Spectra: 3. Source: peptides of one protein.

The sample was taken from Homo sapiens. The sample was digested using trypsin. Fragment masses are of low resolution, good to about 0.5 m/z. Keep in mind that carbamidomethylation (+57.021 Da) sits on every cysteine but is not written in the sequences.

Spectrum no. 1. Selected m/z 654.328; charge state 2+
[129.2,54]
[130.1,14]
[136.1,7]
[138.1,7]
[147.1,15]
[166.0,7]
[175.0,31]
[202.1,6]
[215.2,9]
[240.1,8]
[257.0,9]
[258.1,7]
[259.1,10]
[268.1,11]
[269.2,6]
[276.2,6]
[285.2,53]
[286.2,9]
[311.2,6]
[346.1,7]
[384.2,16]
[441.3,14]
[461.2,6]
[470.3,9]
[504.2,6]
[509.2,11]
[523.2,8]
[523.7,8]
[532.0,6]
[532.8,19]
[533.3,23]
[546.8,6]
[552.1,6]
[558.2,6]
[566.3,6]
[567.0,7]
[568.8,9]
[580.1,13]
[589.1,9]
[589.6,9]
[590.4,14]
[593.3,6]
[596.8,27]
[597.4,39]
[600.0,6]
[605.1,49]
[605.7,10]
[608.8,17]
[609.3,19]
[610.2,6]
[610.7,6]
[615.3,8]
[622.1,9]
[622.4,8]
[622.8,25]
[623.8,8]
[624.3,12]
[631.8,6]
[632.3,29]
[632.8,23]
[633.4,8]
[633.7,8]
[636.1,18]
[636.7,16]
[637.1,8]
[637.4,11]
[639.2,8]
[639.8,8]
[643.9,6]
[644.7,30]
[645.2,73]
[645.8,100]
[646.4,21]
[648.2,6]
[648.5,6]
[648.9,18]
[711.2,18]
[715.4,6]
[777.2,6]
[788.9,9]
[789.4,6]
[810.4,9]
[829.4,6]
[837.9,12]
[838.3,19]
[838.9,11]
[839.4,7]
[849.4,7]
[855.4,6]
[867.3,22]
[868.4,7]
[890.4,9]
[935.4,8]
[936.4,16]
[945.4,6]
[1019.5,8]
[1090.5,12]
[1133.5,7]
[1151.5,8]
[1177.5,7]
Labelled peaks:
175.0 → y(1) +R
276.2 → y(2) +T
523.2 → y(4) +CS
624.3 → y(5) +T
711.2 → y(6) +S
810.4 → y(7) +V
867.3 → y(8) +G
285.2 → b(4)
441.3 → b(5) +R
597.4 → b(7) +GV
945.4 → b(10) +STC
1133.5 → b(12) +ST
259.1 → y(2)-17
346.1 → y(3)-17
849.4 → y(8)-18
1177.5 → y(12)-17
257.0 → a(4)
645.8 → prec-18^2+
868.4 → y(8) 13C
Rank 1: LGGGRGVSTCSTR (confidence 0.99)

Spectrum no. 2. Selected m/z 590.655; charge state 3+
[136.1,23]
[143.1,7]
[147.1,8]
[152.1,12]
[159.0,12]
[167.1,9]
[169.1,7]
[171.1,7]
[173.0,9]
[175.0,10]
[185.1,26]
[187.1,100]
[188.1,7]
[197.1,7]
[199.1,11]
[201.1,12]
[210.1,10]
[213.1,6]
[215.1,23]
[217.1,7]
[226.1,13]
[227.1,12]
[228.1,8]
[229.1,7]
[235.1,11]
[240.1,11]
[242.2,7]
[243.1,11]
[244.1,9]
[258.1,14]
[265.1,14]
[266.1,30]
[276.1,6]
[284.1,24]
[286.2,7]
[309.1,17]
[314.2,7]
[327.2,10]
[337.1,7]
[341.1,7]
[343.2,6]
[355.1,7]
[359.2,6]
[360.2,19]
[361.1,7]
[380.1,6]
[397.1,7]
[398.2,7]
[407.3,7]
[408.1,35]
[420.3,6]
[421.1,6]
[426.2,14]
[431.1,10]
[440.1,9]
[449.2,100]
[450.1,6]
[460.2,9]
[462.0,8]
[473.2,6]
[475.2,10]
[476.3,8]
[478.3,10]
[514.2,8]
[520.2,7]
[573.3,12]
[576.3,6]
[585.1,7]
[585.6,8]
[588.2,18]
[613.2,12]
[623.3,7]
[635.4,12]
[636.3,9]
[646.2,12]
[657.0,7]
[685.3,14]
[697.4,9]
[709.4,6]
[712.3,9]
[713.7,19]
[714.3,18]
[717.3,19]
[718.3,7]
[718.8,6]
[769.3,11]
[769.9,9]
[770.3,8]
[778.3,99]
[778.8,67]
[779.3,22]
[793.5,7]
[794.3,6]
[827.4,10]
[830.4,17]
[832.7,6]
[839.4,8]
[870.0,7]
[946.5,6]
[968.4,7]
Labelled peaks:
175.0 → y(1) +R
360.2 → y(3) +NA
475.2 → y(4) +D
588.2 → y(5) +I
717.3 → y(6) +E
830.4 → y(7) +L
657.0 → y(11)^2+
778.3 → y(13)^2+ +EN
215.1 → b(2) +TI
827.4 → b(7)
343.2 → y(3)-17
197.1 → b(2)-18
187.1 → a(2)
361.1 → y(3) 13C
718.3 → y(6) 13C
Rank 1: TIENNRVILEIDNAR (confidence 0.99)

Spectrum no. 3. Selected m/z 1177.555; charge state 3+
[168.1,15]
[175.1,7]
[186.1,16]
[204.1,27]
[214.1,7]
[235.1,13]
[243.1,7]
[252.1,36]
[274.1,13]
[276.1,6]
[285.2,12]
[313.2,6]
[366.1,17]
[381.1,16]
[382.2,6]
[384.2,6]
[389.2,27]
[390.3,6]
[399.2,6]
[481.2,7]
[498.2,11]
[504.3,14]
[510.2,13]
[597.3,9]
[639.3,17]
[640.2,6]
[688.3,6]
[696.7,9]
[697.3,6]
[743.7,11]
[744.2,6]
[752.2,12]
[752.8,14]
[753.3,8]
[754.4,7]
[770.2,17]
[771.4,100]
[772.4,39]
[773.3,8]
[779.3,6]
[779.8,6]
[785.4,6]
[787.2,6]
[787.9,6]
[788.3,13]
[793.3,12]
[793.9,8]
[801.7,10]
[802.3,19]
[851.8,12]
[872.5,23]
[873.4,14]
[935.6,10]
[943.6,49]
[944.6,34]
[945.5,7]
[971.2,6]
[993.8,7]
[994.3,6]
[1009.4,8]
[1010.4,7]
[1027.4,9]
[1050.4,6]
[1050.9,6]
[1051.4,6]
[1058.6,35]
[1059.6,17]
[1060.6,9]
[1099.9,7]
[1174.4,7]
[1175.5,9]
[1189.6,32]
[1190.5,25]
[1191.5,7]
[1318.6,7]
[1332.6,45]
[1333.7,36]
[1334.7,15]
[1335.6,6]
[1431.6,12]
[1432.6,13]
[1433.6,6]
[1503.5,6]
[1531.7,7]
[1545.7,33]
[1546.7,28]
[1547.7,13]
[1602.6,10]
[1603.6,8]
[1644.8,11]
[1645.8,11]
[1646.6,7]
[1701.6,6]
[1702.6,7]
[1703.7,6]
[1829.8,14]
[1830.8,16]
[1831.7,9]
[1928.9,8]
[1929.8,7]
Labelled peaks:
175.1 → y(1) +R
276.1 → y(2) +T
389.2 → y(3) +L
504.3 → y(4) +D
771.4 → y(7) +PGI
872.5 → y(8) +T
943.6 → y(9) +A
1058.6 → y(10) +D
1189.6 → y(11) +M
1332.6 → y(12) +E[Methyl]
1431.6 → y(13) +V
1545.7 → y(14) +N
1644.8 → y(15) +V
1829.8 → y(17) +GQ
1928.9 → y(18) +V
252.1 → b(2) +NH
381.1 → b(3) +E
510.2 → b(4) +E
639.3 → b(5) +E
770.2 → b(6) +M
1027.4 → b(8) +KE
1174.4 → b(9) +F
688.3 → b(11)^2+ +SN
1503.5 → b(12) +Q
752.8 → b(12)^2+
1602.6 → b(13) +V
802.3 → b(13)^2+
1701.6 → b(14) +V
851.8 → b(14)^2+
1050.4 → b(18)^2+
1099.9 → b(19)^2+ +V
235.1 → b(2)-17
1009.4 → b(8)-18
390.3 → y(3) 13C
640.2 → b(5) 13C
772.4 → y(7) 13C
873.4 → y(8) 13C
944.6 → y(9) 13C
1059.6 → y(10) 13C
1190.5 → y(11) 13C
1333.7 → y(12) 13C
1432.6 → y(13) 13C
1546.7 → y(14) 13C
1603.6 → b(13) 13C
1645.8 → y(15) 13C
1702.6 → b(14) 13C
1830.8 → y(17) 13C
1929.8 → y(18) 13C
Rank 1: NHEEEMKEFSNQVVGQVNVE[Methyl]MDATPGIDLTR (confidence 0.90)

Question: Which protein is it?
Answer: Keratin, type I cytoskeletal 13 (KRT13, P13646).

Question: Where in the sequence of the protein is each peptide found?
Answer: LGGGRGVSTCSTR (23-35), TIENNRVILEIDNAR (170-184), NHEEEMKEFSNQVVGQVNVEMDATPGIDLTR (242-272).

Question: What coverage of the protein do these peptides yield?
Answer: The peptides cover 59 of the 458 residues, i.e. 13%.